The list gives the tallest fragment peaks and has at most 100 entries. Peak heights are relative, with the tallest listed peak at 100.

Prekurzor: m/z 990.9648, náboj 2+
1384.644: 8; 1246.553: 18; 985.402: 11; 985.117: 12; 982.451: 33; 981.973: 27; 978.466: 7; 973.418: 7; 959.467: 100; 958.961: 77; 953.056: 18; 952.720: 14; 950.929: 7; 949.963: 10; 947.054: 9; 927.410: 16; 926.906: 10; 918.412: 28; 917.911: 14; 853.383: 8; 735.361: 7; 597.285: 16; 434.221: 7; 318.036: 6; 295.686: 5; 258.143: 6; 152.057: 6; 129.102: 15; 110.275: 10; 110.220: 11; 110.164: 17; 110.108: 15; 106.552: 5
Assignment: KTTM(ox)EKGGEYKDYSAEK (high)
PTMs: oxidation on M4 | Calculated monoisotopic mass: 1979.9146 Da | Mass error: +0.2 ppm | Backbone bonds with an ion: 7 of 16 | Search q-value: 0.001 | Observed mass: 1979.915 Da | Order not fixed by the main ion series: T2-K6, G7-E9, Y10-D12, S14-A15
Marked peaks:
y1-H2O 129.102
y2-H2O 258.143
y4 434.221
y5 597.285
b6 735.361
b15^2 853.383
b16^2 917.911
y16-NH3^2 918.412
y16^2 926.906
y16^2 13C 927.410
parent-CH4SO^2 958.961
parent-CH4SO^2 13C 959.467
b9 978.466
parent-H2O^2 981.973
parent-NH3^2 982.451
y11 1246.553
b12 1384.644

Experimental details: Bead-beating lysis in 5% SDS, S-Trap digestion with trypsin, 1 µg peptides on 75 cm PepMap C18 nanoLC, 140 min gradient, Orbitrap Exploris 480 DDA top-15. The sample: material: tempeh; extract: SDS lysate, S-Trap tryptic peptides. For digestion, trypsin was used. MS2 spectra: HCD, acquired on Orbitrap Exploris 480.